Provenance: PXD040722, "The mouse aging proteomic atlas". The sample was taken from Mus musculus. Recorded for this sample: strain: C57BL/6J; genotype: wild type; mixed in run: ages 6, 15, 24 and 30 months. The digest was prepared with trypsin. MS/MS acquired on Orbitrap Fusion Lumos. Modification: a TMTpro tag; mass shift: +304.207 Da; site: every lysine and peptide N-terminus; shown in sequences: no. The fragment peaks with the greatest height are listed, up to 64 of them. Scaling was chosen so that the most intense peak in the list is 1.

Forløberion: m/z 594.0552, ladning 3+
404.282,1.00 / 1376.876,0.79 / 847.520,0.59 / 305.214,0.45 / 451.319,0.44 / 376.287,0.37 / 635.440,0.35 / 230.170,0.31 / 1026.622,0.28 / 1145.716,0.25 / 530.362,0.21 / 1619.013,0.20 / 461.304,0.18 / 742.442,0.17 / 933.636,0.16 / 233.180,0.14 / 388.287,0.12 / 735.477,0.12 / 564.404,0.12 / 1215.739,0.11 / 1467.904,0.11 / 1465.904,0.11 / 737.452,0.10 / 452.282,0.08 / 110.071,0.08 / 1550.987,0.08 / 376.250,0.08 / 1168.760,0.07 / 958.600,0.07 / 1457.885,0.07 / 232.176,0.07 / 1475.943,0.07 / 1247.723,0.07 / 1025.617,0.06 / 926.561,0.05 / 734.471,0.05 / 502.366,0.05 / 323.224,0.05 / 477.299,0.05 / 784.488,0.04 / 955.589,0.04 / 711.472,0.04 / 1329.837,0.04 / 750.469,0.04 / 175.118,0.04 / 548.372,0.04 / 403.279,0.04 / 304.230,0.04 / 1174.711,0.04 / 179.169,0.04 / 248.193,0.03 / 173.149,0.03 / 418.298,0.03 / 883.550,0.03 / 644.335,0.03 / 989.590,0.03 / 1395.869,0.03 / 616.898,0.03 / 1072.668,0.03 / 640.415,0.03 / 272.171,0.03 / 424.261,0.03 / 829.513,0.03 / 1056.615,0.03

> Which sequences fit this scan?
VPKPDALK
Estimated confidence: 99%

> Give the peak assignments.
{"305.214": "cleaved tag", "376.287": "a1", "404.282": "b1", "424.261": "y5++", "451.319": "y1", "502.366": "internal PK-CO", "530.362": "internal PK", "564.404": "y2", "635.440": "y3", "640.415": "y6++", "742.442": "internal PKPD", "750.469": "y4", "829.513": "y5-H2O", "847.520": "y5", "926.561": "internal PKPDAL", "933.636": "b3", "1145.716": "b5", "1329.837": "b7", "1376.876": "y7"}